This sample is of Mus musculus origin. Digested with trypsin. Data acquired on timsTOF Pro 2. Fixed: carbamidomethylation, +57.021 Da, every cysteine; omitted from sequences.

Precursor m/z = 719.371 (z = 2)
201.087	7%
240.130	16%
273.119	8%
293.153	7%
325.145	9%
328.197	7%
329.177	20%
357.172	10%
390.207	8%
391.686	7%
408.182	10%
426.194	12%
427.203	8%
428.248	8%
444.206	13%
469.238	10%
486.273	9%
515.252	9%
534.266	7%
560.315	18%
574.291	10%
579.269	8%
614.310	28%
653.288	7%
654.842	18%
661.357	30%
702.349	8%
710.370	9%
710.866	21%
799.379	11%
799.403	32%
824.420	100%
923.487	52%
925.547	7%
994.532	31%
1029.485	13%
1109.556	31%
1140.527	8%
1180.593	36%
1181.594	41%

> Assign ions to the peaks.
y(7): 824.420
y(8): 923.487
y(11) isotope: 1181.594
y(11): 1180.593
y(9): 994.532
y(10): 1109.556
y(6): 661.357
b(6): 614.310
precursor-NH3 2+: 710.866
b(3): 329.177
y(5): 560.315
y(12) 2+: 654.842
b(2)-H2O: 240.130
b(4): 444.206
b(4)-H2O: 426.194
internal ADAV: 357.172
b(5): 515.252
precursor-H2O 2+: 710.370
y(4)-NH3: 486.273
y(3): 390.207

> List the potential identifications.
EKADAVYTGLNTR
Confidence: high

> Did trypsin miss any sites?
The chain stayed uncut after K2, which makes 1.

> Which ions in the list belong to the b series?
b3, b4, b5 and b6.